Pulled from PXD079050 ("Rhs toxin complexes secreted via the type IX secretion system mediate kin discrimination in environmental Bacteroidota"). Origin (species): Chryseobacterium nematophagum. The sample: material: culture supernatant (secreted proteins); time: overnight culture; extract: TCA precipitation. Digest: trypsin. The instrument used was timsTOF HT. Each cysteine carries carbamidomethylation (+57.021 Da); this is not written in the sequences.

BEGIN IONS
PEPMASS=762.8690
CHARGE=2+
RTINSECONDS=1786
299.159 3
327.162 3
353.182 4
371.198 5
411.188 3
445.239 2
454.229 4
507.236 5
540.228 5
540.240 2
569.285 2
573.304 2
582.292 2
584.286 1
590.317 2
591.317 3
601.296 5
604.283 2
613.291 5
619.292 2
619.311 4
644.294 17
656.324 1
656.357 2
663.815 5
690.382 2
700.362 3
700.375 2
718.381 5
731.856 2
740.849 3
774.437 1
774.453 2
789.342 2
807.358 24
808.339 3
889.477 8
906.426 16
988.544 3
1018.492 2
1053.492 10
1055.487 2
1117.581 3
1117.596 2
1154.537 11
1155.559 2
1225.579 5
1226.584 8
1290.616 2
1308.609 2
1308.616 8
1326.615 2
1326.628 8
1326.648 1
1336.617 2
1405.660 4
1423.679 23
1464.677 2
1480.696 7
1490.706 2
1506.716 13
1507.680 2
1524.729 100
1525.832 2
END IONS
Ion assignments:
507.236 → y4
644.294 → y5
807.358 → y6
906.426 → y7
1053.492 → y8
1154.537 → y9
1225.579 → y10
613.291 → y10^2
1326.628 → y11
663.815 → y11^2
1423.679 → y12
371.198 → b4
619.311 → b6
718.381 → b7
1018.492 → b9
789.342 → y6-H2O
604.283 → y10-H2O^2
1308.616 → y11-H2O
1405.660 → y12-H2O
353.182 → b4-H2O
454.229 → b5-H2O
601.296 → b6-H2O
700.362 → b7-H2O
591.317 → a6
690.382 → a7
1524.729 → precursor
Best candidate: TPTATFVYHNSMR
Certainty: 99%
Mods: none; Elemental formula: C67H101N19O20S; Monoisotopic mass: 1523.7191 Da; Precursor mass error: +2.9 ppm; Share of listed intensity explained: 72%; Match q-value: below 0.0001; Precursor neutral mass: 1523.723 Da